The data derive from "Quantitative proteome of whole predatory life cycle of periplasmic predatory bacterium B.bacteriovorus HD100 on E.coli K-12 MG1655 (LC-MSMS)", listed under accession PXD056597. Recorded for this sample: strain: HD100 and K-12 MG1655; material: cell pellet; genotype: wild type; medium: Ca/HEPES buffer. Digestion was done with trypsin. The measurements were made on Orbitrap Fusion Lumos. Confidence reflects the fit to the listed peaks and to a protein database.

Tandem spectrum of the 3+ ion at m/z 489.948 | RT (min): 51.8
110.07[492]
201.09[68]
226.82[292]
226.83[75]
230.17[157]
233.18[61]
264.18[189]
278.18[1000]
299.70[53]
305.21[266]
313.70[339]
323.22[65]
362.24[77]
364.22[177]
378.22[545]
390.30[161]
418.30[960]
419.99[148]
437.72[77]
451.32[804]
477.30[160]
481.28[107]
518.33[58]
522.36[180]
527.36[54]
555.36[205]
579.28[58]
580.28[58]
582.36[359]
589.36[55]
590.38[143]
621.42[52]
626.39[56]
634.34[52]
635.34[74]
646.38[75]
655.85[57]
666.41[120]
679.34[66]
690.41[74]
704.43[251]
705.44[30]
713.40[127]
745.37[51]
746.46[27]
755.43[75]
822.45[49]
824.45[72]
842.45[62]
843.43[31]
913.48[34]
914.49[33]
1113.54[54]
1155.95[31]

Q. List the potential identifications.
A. [TMTpro]-LHAEMMK[TMTpro]
Assignment confidence: 99%

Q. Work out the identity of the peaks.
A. y1+ = 451.32; y2+ = 582.36; y3+ = 713.40; y4+ = 842.45; y5+ = 913.48; b1+ = 418.30; b2+ = 555.36; b2++ = 278.18; b3+ = 626.39; b3++ = 313.70; b4+ = 755.43; b4++ = 378.22; a1+ = 390.30; a2+ = 527.36; int. AE = 201.09; immonium H = 110.07; intact tag = 305.21